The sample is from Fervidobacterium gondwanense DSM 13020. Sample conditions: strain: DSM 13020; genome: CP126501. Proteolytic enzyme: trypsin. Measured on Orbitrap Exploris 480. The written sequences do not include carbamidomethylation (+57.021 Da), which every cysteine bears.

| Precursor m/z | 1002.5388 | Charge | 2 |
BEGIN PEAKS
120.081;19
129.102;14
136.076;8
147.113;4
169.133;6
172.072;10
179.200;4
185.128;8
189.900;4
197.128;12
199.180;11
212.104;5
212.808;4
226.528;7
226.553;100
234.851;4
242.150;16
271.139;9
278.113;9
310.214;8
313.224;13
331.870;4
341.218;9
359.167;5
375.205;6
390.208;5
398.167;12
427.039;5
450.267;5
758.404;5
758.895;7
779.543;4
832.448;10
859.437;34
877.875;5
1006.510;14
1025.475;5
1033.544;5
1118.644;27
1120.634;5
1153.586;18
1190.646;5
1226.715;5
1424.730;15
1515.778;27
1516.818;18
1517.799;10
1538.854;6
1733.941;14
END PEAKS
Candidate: NGVPVLGTIFFPPNVYGGR (confidence 90%)
Molecular formula: C95H142N24O24
Calculated mass: 2003.0629 Da
Intensity explained: 28%
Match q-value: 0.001
Protein match: Endo-beta-N-acetylglucosaminidase D (SAMN02745226_01500, A0A1M7T3B2)
Location: 140-158
Protein's organism: Fervidobacterium gondwanense
Measured neutral mass: 2003.063 Da
Annotation:
859.44: y8
1006.51: y9
1153.59: y10
1424.73: y13
1733.94: y16
172.07: b2
271.14: b3
278.11: int(YGG)
310.21: int(PVL)
120.08: imm. F
136.08: imm. Y